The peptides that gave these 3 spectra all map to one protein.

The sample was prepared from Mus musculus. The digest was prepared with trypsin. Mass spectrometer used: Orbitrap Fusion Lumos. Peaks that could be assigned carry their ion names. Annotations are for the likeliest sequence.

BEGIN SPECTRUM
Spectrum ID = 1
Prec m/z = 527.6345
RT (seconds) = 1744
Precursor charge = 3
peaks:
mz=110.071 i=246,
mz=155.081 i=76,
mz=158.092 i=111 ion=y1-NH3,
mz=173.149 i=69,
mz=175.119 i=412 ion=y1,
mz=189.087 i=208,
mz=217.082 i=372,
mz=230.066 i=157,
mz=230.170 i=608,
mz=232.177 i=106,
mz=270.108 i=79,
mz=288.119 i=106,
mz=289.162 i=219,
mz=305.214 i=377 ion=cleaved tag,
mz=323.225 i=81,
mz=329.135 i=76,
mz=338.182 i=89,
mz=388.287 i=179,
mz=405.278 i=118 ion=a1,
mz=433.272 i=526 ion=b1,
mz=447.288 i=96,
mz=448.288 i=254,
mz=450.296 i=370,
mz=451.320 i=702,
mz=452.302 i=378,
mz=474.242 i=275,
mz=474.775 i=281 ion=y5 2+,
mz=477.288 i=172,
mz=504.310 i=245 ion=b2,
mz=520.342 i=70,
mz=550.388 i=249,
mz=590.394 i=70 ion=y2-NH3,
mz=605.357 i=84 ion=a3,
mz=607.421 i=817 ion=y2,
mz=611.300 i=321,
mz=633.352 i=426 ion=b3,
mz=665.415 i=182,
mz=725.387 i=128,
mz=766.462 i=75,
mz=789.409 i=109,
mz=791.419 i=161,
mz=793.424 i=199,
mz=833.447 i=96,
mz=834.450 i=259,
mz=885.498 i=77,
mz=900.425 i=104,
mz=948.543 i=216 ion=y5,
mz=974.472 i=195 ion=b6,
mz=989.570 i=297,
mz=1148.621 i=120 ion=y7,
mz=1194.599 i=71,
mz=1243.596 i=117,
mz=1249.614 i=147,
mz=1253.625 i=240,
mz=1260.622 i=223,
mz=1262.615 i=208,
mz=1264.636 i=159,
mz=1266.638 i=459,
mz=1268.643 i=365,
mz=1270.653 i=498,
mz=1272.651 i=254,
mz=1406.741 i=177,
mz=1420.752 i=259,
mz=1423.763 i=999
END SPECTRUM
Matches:
1. (tmtpro)-QAEPEDK(tmtpro)R | very strong

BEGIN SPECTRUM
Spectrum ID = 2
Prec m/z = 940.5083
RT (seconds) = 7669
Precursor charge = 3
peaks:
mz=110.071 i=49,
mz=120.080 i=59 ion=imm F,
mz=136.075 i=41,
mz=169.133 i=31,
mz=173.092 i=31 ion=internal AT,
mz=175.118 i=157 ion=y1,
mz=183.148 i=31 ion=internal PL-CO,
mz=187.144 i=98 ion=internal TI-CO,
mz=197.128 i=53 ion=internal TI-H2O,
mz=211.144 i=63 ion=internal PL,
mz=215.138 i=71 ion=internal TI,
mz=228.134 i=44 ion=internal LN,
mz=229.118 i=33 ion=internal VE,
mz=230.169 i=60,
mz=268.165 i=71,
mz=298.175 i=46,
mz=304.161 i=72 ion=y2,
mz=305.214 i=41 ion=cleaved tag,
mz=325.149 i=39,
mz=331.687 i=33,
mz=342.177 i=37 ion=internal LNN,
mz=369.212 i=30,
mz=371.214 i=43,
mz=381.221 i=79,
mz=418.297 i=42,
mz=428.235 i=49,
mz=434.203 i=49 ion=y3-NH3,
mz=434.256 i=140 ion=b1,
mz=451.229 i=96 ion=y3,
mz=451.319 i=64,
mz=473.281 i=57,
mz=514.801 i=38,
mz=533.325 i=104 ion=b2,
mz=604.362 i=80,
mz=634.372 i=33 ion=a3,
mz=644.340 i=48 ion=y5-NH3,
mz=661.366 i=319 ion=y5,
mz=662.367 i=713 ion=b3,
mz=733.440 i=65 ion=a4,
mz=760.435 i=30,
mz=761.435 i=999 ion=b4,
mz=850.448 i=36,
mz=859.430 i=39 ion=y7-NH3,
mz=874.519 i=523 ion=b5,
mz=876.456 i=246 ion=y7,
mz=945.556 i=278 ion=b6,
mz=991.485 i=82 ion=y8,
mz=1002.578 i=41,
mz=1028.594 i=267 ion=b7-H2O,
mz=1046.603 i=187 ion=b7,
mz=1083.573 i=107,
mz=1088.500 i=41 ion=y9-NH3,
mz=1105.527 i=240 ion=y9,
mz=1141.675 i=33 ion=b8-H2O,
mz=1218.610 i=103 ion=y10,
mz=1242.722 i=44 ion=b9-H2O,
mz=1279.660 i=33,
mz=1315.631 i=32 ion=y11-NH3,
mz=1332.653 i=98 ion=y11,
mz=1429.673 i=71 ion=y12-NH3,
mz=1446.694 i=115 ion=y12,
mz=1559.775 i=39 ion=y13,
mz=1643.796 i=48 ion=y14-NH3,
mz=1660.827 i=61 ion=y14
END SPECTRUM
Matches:
1. (tmtpro)-EVEVLATITLNNLNDNTPLFER | very strong

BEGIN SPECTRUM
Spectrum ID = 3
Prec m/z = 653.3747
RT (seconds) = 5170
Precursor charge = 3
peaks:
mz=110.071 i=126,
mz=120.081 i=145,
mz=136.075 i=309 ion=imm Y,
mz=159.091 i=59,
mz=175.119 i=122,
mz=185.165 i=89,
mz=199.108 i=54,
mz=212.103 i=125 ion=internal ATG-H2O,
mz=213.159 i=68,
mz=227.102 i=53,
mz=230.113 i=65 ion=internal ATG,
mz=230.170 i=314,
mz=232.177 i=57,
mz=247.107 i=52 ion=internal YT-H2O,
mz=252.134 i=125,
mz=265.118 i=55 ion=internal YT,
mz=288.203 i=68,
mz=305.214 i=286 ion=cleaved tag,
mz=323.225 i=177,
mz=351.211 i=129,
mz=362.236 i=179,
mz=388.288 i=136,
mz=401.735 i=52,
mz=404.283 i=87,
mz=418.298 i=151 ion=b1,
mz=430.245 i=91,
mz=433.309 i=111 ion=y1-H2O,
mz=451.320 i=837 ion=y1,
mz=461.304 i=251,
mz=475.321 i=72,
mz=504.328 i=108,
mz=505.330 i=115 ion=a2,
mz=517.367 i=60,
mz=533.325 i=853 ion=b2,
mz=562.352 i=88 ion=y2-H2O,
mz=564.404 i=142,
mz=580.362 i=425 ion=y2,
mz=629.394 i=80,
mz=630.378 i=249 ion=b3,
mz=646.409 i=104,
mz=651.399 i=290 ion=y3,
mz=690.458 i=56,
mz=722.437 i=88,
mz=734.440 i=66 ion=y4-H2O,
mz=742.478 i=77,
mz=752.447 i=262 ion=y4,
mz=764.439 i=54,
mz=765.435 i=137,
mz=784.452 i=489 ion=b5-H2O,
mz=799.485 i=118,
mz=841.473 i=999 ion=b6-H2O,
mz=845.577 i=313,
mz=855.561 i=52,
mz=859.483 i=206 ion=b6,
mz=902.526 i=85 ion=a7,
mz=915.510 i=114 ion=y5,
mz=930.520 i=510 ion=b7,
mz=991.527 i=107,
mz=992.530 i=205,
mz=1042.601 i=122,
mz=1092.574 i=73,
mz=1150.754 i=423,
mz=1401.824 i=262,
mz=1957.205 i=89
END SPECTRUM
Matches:
1. (tmtpro)-LDPATGALYTAEK(tmtpro) | very strong

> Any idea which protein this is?
FAT atypical cadherin 1 (Fat1, A0A1L1SQU7).